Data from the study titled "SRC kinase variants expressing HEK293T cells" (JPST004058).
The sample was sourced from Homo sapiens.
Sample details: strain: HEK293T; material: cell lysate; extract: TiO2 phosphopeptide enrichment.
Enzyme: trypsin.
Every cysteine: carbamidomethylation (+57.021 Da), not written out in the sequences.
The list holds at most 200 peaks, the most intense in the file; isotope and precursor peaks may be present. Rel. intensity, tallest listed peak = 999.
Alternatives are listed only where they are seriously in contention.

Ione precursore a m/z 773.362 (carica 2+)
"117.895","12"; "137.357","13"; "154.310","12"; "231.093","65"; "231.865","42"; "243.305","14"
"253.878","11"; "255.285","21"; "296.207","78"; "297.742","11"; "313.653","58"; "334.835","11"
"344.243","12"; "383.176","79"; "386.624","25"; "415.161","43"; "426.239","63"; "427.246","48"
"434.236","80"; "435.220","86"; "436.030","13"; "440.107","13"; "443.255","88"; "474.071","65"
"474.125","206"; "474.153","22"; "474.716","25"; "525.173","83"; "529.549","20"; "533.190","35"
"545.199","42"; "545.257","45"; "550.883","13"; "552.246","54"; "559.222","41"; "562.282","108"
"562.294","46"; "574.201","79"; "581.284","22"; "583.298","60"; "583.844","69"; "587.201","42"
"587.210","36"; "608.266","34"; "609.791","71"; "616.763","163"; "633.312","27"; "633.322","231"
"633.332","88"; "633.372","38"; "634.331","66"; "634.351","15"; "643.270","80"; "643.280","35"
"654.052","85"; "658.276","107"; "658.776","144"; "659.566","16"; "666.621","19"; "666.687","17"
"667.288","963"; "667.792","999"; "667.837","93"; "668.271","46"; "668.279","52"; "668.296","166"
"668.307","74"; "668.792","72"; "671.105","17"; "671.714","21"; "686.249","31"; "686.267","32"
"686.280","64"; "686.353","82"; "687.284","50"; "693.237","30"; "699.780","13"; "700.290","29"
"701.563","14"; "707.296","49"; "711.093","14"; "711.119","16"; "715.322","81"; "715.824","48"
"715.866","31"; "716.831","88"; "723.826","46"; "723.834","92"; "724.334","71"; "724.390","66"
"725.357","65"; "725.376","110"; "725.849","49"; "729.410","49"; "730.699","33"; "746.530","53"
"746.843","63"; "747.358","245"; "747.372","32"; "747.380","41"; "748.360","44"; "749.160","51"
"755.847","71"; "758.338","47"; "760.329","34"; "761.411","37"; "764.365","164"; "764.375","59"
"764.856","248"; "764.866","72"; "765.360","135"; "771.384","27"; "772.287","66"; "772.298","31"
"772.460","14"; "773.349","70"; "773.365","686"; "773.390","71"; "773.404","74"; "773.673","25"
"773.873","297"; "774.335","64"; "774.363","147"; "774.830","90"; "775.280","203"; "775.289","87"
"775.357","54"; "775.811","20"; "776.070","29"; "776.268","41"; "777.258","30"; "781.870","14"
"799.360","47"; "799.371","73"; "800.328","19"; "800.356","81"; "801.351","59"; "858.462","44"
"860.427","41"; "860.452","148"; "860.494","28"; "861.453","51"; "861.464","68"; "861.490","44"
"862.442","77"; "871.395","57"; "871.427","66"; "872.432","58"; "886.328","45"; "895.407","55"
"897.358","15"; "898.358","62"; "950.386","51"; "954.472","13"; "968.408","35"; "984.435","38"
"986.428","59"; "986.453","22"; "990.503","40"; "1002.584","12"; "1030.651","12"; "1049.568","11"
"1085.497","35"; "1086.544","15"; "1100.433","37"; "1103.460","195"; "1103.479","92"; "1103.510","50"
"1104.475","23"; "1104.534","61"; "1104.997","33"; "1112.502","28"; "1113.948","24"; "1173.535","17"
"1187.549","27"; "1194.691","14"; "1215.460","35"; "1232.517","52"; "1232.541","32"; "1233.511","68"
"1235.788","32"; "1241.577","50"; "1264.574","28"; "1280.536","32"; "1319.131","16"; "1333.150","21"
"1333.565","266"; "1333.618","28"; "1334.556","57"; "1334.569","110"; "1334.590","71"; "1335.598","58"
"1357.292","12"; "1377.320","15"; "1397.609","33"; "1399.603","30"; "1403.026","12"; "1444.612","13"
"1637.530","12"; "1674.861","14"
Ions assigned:
562.282  y5
633.322  y6 +A
747.358  y7 +N
860.452  y8 +L
1103.479  y9 +Y[+79.9663]
552.246  y9 2+
1232.517  y10 +E
616.763  y10 2+
1333.565  y11 +T
667.288  y11 2+
723.826  y12 2+ +I
443.255  b4
686.280  b5 +Y[+79.9663]
799.360  b6 +L
984.435  b8 +NA
1112.502  b9 +Q
1399.603  b12 +ESA
545.257  y5-NH3
658.276  y11-H2O 2+
658.776  y11-NH3 2+
715.322  y12-NH3 2+
668.271  b5-H2O
895.407  b7-H2O
764.365  p-H2O 2+
764.856  p-NH3 2+
773.365  p 2+
474.125  int. TEY[+79.9663]
587.210  int. ITEY[+79.9663]
634.331  y6 M+1
667.792  y11 2+ M+1
687.284  b5 M+1
715.824  y12-NH3 2+ M+1
724.334  y12 2+ M+1
748.360  y7 M+1
764.866  p-H2O 2+ M+1
765.360  p-NH3 2+ M+1
861.453  y8 M+1
1104.475  y9 M+1
1233.511  y10 M+1
1334.569  y11 M+1
Call: VITEY[+79.9663]LNAQESAK
Certainty: very strong, 99%
Modifications: phosphorylation on Y5 | Share of listed intensity explained: 45% | Backbone bonds with an ion: 10 of 12 | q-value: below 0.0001 | Residues whose order the peaks leave open: E10-A12